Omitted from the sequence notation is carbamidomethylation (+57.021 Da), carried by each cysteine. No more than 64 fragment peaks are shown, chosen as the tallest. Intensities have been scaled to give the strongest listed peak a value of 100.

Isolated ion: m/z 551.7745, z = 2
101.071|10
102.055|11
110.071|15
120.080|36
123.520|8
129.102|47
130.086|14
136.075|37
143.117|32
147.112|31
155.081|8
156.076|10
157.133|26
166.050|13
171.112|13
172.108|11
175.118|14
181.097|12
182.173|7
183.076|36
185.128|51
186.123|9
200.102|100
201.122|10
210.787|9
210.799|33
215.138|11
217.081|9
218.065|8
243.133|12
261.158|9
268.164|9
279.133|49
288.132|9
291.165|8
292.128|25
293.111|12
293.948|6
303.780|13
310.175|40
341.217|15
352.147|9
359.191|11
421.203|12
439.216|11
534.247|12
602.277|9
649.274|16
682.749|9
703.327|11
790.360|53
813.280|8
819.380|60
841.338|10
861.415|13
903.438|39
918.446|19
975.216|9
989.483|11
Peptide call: AQISTYEYK, very high
Formula: C50H75N11O17
Theoretical neutral mass: 1101.5342 Da
Precursor error: +0.2 ppm
Bond coverage: 7 of 8
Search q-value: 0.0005
Observed mass: 1101.534 Da
Specificity: one end was not made by the enzyme
Order not fixed by the main ion series: A1-Q2
Fragment assignments: [(101.071, "Q immonium"), (102.055, "E immonium"), (129.102, "y1-H2O"), (130.086, "y1-NH3"), (136.075, "Y immonium"), (147.112, "y1"), (172.108, "a2"), (183.076, "b2-NH3"), (200.102, "b2"), (310.175, "y2"), (352.147, "int. STY"), (421.203, "y3-H2O"), (439.216, "y3"), (602.277, "y4"), (703.327, "y5"), (790.360, "y6"), (903.438, "y7")]

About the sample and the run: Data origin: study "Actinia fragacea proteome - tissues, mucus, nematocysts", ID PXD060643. Source species: Actinia fragacea. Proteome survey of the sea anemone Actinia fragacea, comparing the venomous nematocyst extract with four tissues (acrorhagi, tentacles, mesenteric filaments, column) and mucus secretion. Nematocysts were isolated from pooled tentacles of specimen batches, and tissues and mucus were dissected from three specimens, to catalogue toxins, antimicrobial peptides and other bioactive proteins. Experimental condition: extract: SDT buffer protein extract, trypsin digest. Protein cleavage by trypsin. What were the spectra measured on? Q Exactive HF.